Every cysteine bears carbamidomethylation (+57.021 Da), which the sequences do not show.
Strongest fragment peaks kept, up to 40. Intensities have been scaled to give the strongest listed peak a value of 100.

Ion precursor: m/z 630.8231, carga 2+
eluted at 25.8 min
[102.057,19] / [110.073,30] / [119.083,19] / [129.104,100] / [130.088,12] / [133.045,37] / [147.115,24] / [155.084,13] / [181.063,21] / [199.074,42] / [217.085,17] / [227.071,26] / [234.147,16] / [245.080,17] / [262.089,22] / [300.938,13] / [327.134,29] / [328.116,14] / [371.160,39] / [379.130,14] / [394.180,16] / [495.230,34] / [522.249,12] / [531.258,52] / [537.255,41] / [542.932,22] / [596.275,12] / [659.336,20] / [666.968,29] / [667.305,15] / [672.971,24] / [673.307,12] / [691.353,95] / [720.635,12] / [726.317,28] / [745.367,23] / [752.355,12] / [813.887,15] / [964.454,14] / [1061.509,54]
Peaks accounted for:
- 129.104: y1-H2O
- 691.353: y6
- 1061.509: y10
- 531.258: y10++
- 371.160: int. PGTD
- 133.045: immonium C(cam)
- 495.230: y4
- 147.115: y1
- 234.147: y2
- 394.180: y3
- 964.454: y9
- 522.249: y10-H2O++
- 130.088: y1-NH3
ID: AKPGTDPVTCSK (99%)
Modified residues: only the fixed ones
Chemical formula: C52H89N15O19S
Bonds covered: 7 of 11
Protein's organism: Carnobacterium maltaromaticum
Residues whose order the peaks leave open: A1-K2, G4-D6, P7-V8

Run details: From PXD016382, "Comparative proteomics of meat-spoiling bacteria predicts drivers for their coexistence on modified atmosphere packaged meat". Recorded for this sample: material: bacterial cells; medium: meat simulation medium; time: exponential growth phase. The enzyme used for digestion was trypsin. The peptide ions were fragmented by HCD; the mass spectrometer was Q Exactive HF-X.